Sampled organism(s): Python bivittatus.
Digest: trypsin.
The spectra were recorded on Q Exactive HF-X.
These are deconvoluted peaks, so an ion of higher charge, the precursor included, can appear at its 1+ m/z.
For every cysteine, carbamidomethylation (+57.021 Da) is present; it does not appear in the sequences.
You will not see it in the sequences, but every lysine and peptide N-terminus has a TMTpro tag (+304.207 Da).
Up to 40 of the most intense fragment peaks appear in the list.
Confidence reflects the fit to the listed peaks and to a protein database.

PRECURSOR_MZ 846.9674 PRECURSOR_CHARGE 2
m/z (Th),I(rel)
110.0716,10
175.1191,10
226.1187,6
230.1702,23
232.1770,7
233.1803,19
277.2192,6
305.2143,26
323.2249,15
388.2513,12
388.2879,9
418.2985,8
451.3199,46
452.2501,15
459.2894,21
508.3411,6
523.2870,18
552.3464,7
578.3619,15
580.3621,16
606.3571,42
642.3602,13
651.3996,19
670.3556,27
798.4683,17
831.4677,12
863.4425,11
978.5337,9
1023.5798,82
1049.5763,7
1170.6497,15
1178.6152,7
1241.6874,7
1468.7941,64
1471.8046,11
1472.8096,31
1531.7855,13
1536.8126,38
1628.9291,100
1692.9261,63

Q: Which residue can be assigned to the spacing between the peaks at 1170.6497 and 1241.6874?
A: Difference 71.0377, in line with alanine (A) (residue mass 71.0371).

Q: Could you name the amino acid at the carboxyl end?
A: Lysine, K.

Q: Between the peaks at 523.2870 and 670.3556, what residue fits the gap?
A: Observed 147.0686, residue mass 147.0684, matched to phenylalanine (F).

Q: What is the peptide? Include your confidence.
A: M[Oxidation]AFPQFAEK
Confidence: 99%

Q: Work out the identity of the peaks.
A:
m/z 305.2143: intact tag
m/z 451.3199: y(1)
m/z 452.2501: b(1)
m/z 459.2894: b(2)-CH4SO
m/z 523.2870: b(2)
m/z 580.3621: y(2)
m/z 606.3571: b(3)-CH4SO
m/z 642.3602: a(3)
m/z 651.3996: y(3)
m/z 670.3556: b(3)
m/z 798.4683: y(4)
m/z 831.4677: b(5)-CH4SO
m/z 978.5337: b(6)-CH4SO
m/z 1023.5798: y(6)
m/z 1049.5763: b(7)-CH4SO
m/z 1170.6497: y(7)
m/z 1178.6152: b(8)-CH4SO
m/z 1241.6874: y(8)
m/z 1692.9261: precursor